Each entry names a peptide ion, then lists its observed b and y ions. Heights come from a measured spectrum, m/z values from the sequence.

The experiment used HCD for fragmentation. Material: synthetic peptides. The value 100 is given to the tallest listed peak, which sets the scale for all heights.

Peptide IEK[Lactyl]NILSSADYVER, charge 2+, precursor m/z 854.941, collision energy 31
1466.749[8.4] y12
1306.652[0.7] b11
1266.632[27.5] y11
1152.589[22.1] y10
1039.505[100.0] y9
1028.562[3.3] b9
926.421[92.4] y8
839.389[32.8] y7
798.399[7.5] y13^2+
783.461[2.9] b6
752.357[18.7] y6
733.878[0.5] y12^2+
681.320[10.7] y5
670.377[19.7] b5
566.293[20.1] y4
557.293[30.4] b4
520.256[0.5] y9^2+
443.250[26.9] b3
403.230[9.8] y3
304.162[8.8] y2
243.134[9.1] b2
175.119[47.4] y1

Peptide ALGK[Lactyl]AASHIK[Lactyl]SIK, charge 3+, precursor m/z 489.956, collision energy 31
1121.631[0.4] b10
1026.594[17.2] y9
955.557[10.4] y8
921.515[1.7] b9
884.520[9.6] y7
797.488[6.2] y6
698.912[6.5] y12^2+
660.429[4.4] y5
642.370[100.0] y11^2+
613.859[7.0] y10^2+
547.345[8.8] y4
513.801[25.0] y9^2+
478.282[35.3] y8^2+
442.764[6.7] y7^2+
442.266[2.5] b4
399.248[3.6] y6^2+
347.229[11.2] y3
292.674[1.9] b6^2+
260.197[6.3] y2
242.150[1.0] b3
185.128[55.6] b2
147.113[38.6] y1

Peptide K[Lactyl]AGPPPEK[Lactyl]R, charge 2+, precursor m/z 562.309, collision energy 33
923.495[29.1] y8
852.457[100.0] y7
795.436[32.2] y6
698.383[44.7] y5
601.330[17.3] y4
523.287[1.3] b5
504.278[0.9] y3
426.732[4.4] y7^2+
426.235[1.6] b4
398.222[23.6] y6^2+
375.235[10.1] y2
349.695[10.3] y5^2+
329.182[23.7] b3
301.169[1.2] y4^2+
272.160[15.6] b2
175.119[18.8] y1

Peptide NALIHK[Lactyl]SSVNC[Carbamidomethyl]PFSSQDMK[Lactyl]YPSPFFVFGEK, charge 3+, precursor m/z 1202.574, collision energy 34
1517.767[8.0] y12
1317.651[21.2] y11
1154.588[100.0] y10
1136.606[21.3] b10
1057.535[13.3] y9
1022.563[14.2] b9
970.503[43.9] y8
923.495[12.0] b8
836.462[16.3] b7
749.430[21.7] b6
726.382[18.7] y6
579.314[27.2] y5
549.314[11.3] b5
480.245[39.3] y4
412.255[10.0] b4
333.177[14.8] y3
299.171[16.4] b3
186.087[9.8] b2
147.113[17.7] y1

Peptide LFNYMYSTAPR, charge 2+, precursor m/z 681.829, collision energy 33
1249.567[11.9] y10
1102.499[100.0] y9
1020.450[7.9] b8
988.456[56.2] y8
825.392[86.1] y7
694.352[88.9] y6
538.266[5.0] b4
531.289[41.2] y5
444.257[8.7] y4
375.203[25.5] b3
343.209[10.9] y3
272.172[26.0] y2
261.160[33.2] b2
175.119[19.4] y1